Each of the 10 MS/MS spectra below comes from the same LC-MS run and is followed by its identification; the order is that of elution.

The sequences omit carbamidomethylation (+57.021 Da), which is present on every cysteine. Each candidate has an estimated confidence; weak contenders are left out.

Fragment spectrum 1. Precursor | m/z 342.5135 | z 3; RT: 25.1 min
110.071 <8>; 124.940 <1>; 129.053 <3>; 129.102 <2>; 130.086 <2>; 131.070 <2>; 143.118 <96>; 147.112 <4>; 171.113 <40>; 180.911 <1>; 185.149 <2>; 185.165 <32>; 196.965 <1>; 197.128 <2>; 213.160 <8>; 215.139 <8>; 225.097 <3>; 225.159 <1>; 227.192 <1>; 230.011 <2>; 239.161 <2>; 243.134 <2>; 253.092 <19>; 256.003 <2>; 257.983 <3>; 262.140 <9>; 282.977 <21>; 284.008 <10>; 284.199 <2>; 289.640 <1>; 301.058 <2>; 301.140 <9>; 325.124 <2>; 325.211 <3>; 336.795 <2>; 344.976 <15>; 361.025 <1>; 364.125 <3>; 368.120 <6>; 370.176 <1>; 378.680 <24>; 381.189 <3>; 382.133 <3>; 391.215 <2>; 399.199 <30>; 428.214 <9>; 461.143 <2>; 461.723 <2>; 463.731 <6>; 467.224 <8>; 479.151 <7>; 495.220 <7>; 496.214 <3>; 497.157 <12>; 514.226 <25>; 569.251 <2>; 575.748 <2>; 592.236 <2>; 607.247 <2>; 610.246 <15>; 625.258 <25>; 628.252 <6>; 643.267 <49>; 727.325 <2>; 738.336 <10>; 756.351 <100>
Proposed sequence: VAVLEDHDK 0.99
Theoretical neutral mass: 1024.5189 Da
Backbone bonds with an ion: 8 of 8
Ion assignments: 147.112 [y1], 262.140 [y2], 399.199 [y3], 514.226 [y4], 643.267 [y5], 756.351 [y6], 378.680 [y6++], 428.214 [y7++], 463.731 [y8++], 171.113 [b2], 129.102 [y1-H2O], 130.086 [y1-NH3], 381.189 [y3-H2O], 496.214 [y4-H2O], 625.258 [y5-H2O], 738.336 [y6-H2O], 143.118 [a2], 185.165 [internal VL-CO], 213.160 [internal VL], 215.139 [internal LE-CO], 225.097 [internal DH-CO], 243.134 [internal LE], 253.092 [internal DH], 284.199 [internal AVL], 364.125 [internal EDH-H2O], 368.120 [internal DHD], 382.133 [internal EDH], 495.220 [internal LEDH], 110.071 [immonium H]

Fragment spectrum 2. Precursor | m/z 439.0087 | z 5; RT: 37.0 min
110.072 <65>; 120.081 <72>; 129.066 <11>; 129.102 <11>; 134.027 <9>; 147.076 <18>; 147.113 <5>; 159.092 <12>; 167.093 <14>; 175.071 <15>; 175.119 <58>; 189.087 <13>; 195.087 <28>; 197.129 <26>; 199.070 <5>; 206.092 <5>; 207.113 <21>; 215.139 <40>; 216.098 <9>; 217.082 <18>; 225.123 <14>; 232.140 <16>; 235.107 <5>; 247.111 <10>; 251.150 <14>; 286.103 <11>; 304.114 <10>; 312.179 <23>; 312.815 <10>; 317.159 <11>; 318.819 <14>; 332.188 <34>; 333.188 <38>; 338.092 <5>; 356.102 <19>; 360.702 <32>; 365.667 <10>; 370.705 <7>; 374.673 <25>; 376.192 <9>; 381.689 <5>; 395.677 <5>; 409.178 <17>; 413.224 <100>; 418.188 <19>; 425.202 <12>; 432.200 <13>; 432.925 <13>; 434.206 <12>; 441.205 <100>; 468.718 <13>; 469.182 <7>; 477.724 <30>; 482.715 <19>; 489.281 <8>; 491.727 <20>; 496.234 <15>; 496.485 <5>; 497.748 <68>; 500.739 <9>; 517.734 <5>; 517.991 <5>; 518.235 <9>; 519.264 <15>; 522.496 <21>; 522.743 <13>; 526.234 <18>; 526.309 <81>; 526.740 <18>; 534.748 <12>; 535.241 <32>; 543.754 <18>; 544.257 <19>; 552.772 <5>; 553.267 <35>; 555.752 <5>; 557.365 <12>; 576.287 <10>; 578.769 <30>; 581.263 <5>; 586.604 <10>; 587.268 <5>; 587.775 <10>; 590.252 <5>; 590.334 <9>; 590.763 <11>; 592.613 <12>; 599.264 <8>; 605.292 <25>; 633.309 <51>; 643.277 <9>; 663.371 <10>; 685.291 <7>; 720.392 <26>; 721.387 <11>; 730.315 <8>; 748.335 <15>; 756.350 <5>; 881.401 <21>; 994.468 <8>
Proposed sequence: SSELHGHSFSQ[Deamidated]LCGHITHR 0.95; alternatively SSELHGHSFSQLCGHITHR at M+1 0.05
Theoretical neutral mass: 2190.0025 Da
Backbone bonds with an ion: 12 of 18
Ion assignments, assuming the first: 175.119 [y1], 312.179 [y2], 413.224 [y3], 207.113 [y3++], 526.309 [y4], 663.371 [y5], 332.188 [y5++], 720.392 [y6], 360.702 [y6++], 605.292 [y10++], 175.071 [b2], 304.114 [b3], 748.335 [b7], 374.673 [b7++], 418.188 [b8++], 491.727 [b9++], 535.241 [b10++], 432.200 [y7-NH3++], 552.772 [y9-H2O++], 553.267 [y9-NH3++], 286.103 [b3-H2O], 365.667 [b7-H2O++], 409.178 [b8-H2O++], 482.715 [b9-H2O++], 526.234 [b10-H2O++], 590.763 [b11-H2O++], 147.076 [a2], 167.093 [internal HG-CO], 189.087 [internal SE-CO], 195.087 [internal HG], 197.129 [internal IT-H2O], 199.070 [internal SE-H2O], 215.139 [internal IT], 217.082 [internal SE], 235.107 [internal SF], 251.150 [internal LH], 110.072 [immonium H], 120.081 [immonium F], 526.740 [b10-H2O++ 13C]

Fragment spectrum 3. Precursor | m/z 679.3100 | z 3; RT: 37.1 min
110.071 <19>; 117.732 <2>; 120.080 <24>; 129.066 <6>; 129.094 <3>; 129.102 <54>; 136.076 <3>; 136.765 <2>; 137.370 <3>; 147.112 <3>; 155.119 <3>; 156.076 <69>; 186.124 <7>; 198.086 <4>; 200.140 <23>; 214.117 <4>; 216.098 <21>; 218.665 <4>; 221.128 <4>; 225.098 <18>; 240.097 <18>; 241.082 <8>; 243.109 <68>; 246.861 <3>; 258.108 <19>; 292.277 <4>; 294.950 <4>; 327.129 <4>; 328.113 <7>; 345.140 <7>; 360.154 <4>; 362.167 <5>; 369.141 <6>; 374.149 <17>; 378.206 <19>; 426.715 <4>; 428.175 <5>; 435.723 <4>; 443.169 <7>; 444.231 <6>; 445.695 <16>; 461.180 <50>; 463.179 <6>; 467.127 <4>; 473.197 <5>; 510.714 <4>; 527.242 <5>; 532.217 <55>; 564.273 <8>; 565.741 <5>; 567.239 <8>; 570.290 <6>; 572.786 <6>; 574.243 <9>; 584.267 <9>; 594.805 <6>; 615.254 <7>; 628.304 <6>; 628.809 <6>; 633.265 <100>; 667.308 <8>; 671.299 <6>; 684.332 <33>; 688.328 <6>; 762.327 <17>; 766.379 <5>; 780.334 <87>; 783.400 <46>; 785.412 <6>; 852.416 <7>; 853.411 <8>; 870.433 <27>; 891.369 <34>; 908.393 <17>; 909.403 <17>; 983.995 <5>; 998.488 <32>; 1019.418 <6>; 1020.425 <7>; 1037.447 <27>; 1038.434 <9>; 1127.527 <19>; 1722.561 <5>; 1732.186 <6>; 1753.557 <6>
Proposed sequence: AKGPSENVSQEQFTASMSH at M+1 0.90
Theoretical neutral mass: 2033.9113 Da
Backbone bonds with an ion: 15 of 18
Ion assignments: 156.076 [y1], 243.109 [y2], 374.149 [y3], 461.180 [y4], 532.217 [y5], 633.265 [y6], 780.334 [y7], 908.393 [y8], 1037.447 [y9], 200.140 [b2], 221.128 [b5++], 570.290 [b6], 684.332 [b7], 783.400 [b8], 870.433 [b9], 435.723 [b9++], 998.488 [b10], 1127.527 [b11], 564.273 [b11++], 628.304 [b12++], 225.098 [y2-H2O], 443.169 [y4-H2O], 615.254 [y6-H2O], 762.327 [y7-H2O], 891.369 [y8-NH3], 445.695 [y8-H2O++], 1019.418 [y9-H2O], 510.714 [y9-NH3++], 574.243 [y10-H2O++], 909.403 [y17-H2O++], 120.080 [b3-H2O++], 667.308 [b7-NH3], 766.379 [b8-NH3], 852.416 [b9-H2O], 853.411 [b9-NH3], 426.715 [b9-H2O++], 186.124 [internal KG], 198.086 [internal SQ-H2O], 214.117 [internal NV], 216.098 [internal SQ], 240.097 [internal QE-H2O], 258.108 [internal QE], 327.129 [internal SQE-H2O], 345.140 [internal SQE], 428.175 [internal PSEN], 473.197 [internal SQEQ], 527.242 [internal PSENV], 110.071 [immonium H], 628.809 [b12++ 13C], 1020.425 [y9-H2O 13C]

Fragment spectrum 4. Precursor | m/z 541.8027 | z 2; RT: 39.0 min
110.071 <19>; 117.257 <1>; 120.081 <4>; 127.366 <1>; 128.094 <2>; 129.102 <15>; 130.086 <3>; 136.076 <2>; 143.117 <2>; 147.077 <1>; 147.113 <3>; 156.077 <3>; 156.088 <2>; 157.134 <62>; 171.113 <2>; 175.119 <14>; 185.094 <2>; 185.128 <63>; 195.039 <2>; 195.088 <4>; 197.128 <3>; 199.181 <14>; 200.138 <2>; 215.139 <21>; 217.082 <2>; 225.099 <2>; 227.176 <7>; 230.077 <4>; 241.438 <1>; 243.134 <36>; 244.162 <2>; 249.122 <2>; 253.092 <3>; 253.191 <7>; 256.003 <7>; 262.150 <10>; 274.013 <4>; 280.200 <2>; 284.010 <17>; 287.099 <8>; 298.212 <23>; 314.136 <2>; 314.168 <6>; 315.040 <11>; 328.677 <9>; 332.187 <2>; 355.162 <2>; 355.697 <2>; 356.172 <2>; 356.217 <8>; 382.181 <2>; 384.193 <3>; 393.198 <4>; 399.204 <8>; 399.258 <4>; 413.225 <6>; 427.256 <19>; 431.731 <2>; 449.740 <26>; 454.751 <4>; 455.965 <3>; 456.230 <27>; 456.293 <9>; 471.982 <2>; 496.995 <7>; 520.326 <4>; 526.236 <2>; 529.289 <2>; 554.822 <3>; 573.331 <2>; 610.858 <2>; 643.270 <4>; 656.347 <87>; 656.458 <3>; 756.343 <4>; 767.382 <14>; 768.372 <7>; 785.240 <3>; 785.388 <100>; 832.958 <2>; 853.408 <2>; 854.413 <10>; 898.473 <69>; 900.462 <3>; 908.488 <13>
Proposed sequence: ALLEISGHSR 0.99
Theoretical neutral mass: 1081.5880 Da
Backbone bonds with an ion: 6 of 9
Ion assignments: 175.119 [y1], 262.150 [y2], 456.230 [y4], 656.347 [y6], 328.677 [y6++], 785.388 [y7], 393.198 [y7++], 898.473 [y8], 449.740 [y8++], 185.128 [b2], 298.212 [b3], 427.256 [b4], 908.488 [b9], 382.181 [y3-NH3], 526.236 [y5-NH3], 767.382 [y7-H2O], 384.193 [y7-H2O++], 280.200 [b3-H2O], 157.134 [a2], 399.258 [a4], 195.088 [internal GH], 199.181 [internal LL-CO], 215.139 [internal LE-CO], 225.099 [internal HS], 227.176 [internal LL], 243.134 [internal LE], 356.217 [internal LLE], 110.071 [immonium H]

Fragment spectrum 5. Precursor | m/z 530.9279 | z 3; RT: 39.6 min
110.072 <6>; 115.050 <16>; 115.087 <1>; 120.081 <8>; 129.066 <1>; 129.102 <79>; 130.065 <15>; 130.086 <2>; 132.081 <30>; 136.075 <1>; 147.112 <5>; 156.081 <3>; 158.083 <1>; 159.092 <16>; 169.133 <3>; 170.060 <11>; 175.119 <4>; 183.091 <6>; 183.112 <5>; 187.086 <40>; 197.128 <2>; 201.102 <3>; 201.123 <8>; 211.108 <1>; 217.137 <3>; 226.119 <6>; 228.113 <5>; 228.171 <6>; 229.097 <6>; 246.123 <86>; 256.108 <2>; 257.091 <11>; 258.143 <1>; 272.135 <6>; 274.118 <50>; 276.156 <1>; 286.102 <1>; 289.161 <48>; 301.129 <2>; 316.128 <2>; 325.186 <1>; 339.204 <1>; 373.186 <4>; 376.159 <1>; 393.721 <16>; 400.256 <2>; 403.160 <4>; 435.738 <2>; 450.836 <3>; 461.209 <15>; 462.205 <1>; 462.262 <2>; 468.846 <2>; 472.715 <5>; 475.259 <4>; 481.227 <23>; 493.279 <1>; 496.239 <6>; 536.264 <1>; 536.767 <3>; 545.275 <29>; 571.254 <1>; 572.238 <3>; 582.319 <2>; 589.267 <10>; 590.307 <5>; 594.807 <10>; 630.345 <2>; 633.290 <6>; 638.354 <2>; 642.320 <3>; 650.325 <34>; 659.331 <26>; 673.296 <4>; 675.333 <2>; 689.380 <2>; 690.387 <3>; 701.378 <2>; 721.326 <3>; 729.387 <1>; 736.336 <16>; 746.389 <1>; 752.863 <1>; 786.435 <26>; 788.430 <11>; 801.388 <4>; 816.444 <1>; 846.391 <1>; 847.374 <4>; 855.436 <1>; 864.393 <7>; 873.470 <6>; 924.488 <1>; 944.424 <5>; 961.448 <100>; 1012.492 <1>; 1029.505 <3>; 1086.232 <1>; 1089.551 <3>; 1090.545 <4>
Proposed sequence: SWEVKPQFQGDNR 0.99
Theoretical neutral mass: 1589.7587 Da
Backbone bonds with an ion: 10 of 12
Ion assignments: 175.119 [y1], 289.161 [y2], 461.209 [y4], 589.267 [y5], 736.336 [y6], 864.393 [y7], 961.448 [y8], 481.227 [y8++], 1089.551 [y9], 545.275 [y9++], 594.807 [y10++], 659.331 [y11++], 274.118 [b2], 403.160 [b3], 855.436 [b7], 272.135 [y2-NH3], 571.254 [y5-H2O], 572.238 [y5-NH3], 846.391 [y7-H2O], 847.374 [y7-NH3], 944.424 [y8-NH3], 472.715 [y8-NH3++], 536.264 [y9-H2O++], 536.767 [y9-NH3++], 650.325 [y11-H2O++], 256.108 [b2-H2O], 246.123 [a2], 226.119 [internal PQ], 228.171 [internal VK], 316.128 [internal WE], 373.186 [internal PQF], 673.296 [internal PQFQGD], 120.081 [immonium F], 159.092 [immonium W], 1090.545 [y9 13C]

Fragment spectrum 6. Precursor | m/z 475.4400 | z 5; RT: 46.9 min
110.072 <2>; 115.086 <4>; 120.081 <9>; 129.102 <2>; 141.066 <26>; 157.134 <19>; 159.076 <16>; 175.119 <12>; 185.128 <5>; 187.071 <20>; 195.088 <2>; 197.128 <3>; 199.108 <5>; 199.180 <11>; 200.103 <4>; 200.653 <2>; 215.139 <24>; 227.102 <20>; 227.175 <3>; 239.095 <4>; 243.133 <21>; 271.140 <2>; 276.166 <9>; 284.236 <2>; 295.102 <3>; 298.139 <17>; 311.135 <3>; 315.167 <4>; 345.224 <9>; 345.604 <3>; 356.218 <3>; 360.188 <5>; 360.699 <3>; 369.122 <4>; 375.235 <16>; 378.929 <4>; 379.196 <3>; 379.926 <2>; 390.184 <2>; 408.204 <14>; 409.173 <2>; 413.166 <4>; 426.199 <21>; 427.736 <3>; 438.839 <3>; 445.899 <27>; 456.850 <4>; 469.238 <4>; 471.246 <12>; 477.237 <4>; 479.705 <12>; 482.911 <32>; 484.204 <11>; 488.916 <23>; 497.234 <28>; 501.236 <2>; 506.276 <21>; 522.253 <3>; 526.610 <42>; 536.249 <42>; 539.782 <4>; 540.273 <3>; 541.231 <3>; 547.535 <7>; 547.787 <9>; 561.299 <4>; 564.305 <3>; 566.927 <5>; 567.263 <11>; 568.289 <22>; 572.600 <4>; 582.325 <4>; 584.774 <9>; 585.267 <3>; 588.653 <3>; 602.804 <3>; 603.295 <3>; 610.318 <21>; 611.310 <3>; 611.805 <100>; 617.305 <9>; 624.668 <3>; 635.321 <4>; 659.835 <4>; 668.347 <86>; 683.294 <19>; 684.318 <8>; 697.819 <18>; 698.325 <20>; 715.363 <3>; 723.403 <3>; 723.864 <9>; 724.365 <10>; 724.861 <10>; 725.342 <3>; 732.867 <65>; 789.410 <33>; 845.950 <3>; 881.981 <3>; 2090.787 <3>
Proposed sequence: ADPEAQALLEISGHSRHSEGLR 0.90
Theoretical neutral mass: 2372.1833 Da
Backbone bonds with an ion: 15 of 21
Ion assignments: 175.119 [y1], 345.224 [y3], 561.299 [y5], 427.736 [y7++], 471.246 [y8++], 539.782 [y9++], 360.188 [y9+++], 568.289 [y10++], 379.196 [y10+++], 611.805 [y11++], 408.204 [y11+++], 668.347 [y12++], 445.899 [y12+++], 732.867 [y13++], 488.916 [y13+++], 789.410 [y14++], 526.610 [y14+++], 845.950 [y15++], 564.305 [y15+++], 187.071 [b2], 413.166 [b4], 484.204 [b5], 683.294 [b7], 602.804 [y11-H2O++], 603.295 [y11-NH3++], 659.835 [y12-NH3++], 723.864 [y13-H2O++], 159.076 [a2], 157.134 [internal AL-CO], 185.128 [internal AL], 195.088 [internal GH], 199.108 [internal PE-CO], 199.180 [internal LL-CO], 200.103 [internal AQ], 215.139 [internal LE-CO], 227.102 [internal PE], 227.175 [internal LL], 243.133 [internal LE], 271.140 [internal AQA], 298.139 [internal PEA], 356.218 [internal LLE], 426.199 [internal PEAQ], 497.234 [internal PEAQA], 610.318 [internal PEAQAL], 110.072 [immonium H], 724.365 [y13-H2O++ 13C], 724.861 [y13-H2O++ 13C2]

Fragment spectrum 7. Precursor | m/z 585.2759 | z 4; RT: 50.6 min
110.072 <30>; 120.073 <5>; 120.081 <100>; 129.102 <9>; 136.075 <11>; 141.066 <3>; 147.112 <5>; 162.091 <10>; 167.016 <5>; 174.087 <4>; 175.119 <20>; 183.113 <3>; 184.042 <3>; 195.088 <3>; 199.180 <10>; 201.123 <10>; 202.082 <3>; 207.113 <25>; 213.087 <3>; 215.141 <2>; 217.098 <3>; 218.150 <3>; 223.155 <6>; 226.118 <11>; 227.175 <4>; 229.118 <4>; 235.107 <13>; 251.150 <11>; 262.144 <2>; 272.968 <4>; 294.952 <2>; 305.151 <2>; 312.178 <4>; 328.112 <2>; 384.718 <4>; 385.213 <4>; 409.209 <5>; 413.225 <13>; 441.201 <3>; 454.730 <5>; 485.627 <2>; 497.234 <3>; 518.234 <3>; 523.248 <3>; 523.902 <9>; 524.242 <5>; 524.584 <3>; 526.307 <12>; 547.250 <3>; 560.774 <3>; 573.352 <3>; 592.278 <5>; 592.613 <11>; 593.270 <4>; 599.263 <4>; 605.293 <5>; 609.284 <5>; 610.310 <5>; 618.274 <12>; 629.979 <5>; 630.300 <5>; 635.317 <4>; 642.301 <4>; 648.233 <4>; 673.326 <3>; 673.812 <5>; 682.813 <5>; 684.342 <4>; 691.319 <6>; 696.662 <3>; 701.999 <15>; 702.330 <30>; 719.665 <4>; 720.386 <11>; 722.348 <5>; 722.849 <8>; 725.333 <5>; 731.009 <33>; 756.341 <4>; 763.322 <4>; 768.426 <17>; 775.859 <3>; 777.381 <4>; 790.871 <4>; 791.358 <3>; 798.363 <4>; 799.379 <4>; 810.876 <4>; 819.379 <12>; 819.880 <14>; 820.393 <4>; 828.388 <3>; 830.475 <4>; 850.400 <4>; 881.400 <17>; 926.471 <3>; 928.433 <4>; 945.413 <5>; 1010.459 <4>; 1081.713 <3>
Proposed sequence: FSSELHGHSFSQ[Deamidated]LCGHITHR 0.99
Theoretical neutral mass: 2337.0709 Da
Backbone bonds with an ion: 13 of 19
Ion assignments: 175.119 [y1], 312.178 [y2], 413.225 [y3], 207.113 [y3++], 526.307 [y4], 720.386 [y6], 605.293 [y10++], 722.348 [y12++], 790.871 [y13++], 819.379 [y14++], 592.278 [y15+++], 629.979 [y16+++], 701.999 [y18+++], 731.009 [y19+++], 235.107 [b2], 810.876 [y14-NH3++], 217.098 [b2-H2O], 195.088 [internal HG], 215.141 [internal IT], 223.155 [internal LH-CO], 251.150 [internal LH], 110.072 [immonium H], 120.081 [immonium F], 592.613 [y15+++ 13C], 702.330 [y18+++ 13C], 722.849 [y12++ 13C], 819.880 [y14++ 13C]

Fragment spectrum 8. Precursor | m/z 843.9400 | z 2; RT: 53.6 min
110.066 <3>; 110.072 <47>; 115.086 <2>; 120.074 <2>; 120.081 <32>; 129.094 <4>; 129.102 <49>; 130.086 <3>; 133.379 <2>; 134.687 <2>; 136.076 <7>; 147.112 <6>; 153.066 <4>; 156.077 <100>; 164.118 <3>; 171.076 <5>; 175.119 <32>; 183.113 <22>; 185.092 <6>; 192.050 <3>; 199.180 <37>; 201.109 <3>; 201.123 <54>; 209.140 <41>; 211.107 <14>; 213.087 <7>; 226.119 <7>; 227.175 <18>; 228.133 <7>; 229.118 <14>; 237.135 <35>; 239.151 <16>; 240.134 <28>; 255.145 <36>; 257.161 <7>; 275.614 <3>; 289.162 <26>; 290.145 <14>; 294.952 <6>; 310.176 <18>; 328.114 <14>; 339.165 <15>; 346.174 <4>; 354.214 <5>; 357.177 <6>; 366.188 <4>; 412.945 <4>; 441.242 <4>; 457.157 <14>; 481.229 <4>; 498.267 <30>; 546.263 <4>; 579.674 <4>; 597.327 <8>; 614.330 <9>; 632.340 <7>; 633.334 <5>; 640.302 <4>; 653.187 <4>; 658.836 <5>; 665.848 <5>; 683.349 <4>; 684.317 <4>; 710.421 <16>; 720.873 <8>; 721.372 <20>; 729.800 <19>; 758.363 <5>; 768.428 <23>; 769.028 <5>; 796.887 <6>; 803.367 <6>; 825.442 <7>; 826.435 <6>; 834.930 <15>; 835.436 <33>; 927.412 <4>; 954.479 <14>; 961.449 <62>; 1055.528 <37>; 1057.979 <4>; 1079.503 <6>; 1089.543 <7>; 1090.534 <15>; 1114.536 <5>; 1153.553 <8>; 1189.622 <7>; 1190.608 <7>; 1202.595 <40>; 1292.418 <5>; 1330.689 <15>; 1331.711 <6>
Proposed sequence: EVQKFTEDLVGSVVH 0.99
Theoretical neutral mass: 1685.8625 Da
Backbone bonds with an ion: 13 of 14
Ion assignments: 156.077 [y1], 255.145 [y2], 354.214 [y3], 441.242 [y4], 498.267 [y5], 597.327 [y6], 710.421 [y7], 825.442 [y8], 954.479 [y9], 1055.528 [y10], 1202.595 [y11], 1330.689 [y12], 665.848 [y12++], 229.118 [b2], 357.177 [b3], 632.340 [b5], 1090.534 [b9], 1189.622 [b10], 237.135 [y2-H2O], 720.873 [y13-H2O++], 721.372 [y13-NH3++], 211.107 [b2-H2O], 339.165 [b3-H2O], 614.330 [b5-H2O], 201.123 [a2], 834.930 [precursor-H2O++], 835.436 [precursor-NH3++], 228.133 [internal VQ], 257.161 [internal QK], 110.072 [immonium H], 120.081 [immonium F]

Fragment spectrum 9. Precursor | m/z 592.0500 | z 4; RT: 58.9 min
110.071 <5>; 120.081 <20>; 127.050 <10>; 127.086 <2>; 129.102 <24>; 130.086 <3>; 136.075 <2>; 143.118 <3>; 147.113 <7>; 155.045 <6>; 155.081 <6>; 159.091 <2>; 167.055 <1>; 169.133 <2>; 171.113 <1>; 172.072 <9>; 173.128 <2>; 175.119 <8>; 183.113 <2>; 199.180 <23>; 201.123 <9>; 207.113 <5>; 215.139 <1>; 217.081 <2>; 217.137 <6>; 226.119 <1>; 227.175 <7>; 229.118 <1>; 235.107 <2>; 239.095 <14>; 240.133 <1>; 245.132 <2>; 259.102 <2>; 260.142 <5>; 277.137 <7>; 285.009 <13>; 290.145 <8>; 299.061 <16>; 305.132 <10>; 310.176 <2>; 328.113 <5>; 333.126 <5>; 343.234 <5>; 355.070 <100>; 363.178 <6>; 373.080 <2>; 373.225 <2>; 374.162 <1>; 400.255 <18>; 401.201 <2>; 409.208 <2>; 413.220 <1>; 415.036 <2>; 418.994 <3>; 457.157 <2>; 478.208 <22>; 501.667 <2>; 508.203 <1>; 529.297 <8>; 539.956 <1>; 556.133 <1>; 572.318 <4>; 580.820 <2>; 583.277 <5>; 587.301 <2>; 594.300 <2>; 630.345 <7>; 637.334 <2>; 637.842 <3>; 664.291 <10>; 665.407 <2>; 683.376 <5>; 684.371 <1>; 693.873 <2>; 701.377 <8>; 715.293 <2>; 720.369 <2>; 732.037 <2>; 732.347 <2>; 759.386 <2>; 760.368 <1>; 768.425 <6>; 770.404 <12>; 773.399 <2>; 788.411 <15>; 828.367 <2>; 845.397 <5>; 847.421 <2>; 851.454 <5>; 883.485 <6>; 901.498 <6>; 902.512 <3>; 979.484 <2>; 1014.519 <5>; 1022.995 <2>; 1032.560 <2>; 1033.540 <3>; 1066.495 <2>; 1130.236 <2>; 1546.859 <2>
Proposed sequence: [Acetyl]-NSEEKSLMIMKMISATEGPVK 0.90
Theoretical neutral mass: 2364.1739 Da
Backbone bonds with an ion: 9 of 20
Ion assignments: 147.113 [y1], 343.234 [y3], 400.255 [y4], 529.297 [y5], 630.345 [y6], 701.377 [y7], 788.411 [y8], 901.498 [y9], 580.820 [y11++], 129.102 [y1-H2O], 130.086 [y1-NH3], 683.376 [y7-H2O], 770.404 [y8-H2O], 883.485 [y9-H2O], 1014.519 [y10-H2O], 637.334 [y12-H2O++], 693.873 [y13-H2O++]

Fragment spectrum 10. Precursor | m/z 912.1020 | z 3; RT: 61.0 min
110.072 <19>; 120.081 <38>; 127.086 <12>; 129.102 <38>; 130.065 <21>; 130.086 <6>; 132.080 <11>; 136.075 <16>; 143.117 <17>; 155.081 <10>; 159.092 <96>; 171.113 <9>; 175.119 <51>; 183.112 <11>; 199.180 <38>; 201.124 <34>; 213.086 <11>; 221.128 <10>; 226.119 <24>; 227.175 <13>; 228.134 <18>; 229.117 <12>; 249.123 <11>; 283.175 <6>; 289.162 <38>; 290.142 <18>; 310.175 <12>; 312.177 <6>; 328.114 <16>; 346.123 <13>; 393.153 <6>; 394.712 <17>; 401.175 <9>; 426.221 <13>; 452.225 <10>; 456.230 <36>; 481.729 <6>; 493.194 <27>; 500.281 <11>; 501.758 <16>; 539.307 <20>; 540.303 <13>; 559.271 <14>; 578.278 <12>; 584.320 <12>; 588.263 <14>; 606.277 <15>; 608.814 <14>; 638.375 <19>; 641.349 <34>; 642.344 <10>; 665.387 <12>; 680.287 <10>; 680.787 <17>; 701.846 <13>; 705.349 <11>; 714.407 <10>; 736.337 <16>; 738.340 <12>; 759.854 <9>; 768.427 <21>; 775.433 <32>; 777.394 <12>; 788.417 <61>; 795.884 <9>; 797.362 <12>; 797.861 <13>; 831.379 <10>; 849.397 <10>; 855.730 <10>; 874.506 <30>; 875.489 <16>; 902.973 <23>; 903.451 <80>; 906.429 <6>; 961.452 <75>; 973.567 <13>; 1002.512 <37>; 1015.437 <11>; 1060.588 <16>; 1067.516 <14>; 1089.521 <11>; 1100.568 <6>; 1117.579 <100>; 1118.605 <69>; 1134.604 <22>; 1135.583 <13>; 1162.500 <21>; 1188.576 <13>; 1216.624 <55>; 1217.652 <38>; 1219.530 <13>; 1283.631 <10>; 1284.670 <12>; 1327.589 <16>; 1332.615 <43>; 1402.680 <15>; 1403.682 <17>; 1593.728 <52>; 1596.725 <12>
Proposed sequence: GLGMGGQHNYFGLWVDVDFGKGHSR 0.99
Theoretical neutral mass: 2733.2870 Da
Backbone bonds with an ion: 18 of 24
Ion assignments: 175.119 [y1], 456.230 [y4], 584.320 [y5], 641.349 [y6], 788.417 [y7], 394.712 [y7++], 903.451 [y8], 452.225 [y8++], 1002.512 [y9], 501.758 [y9++], 559.271 [y10++], 608.814 [y11++], 1402.680 [y12], 701.846 [y12++], 1067.516 [y18++], 1188.576 [y21++], 171.113 [b2], 228.134 [b3], 738.340 [b8], 1015.437 [b10], 1162.500 [b11], 1219.530 [b12], 1332.615 [b13], 759.854 [b14++], 143.117 [a2], 906.429 [precursor-NH3+++], 110.072 [immonium H], 120.081 [immonium F], 136.075 [immonium Y], 159.092 [immonium W], 1403.682 [y12 13C]

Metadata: Taxon: Homo sapiens. Fragmentation was carried out by HCD.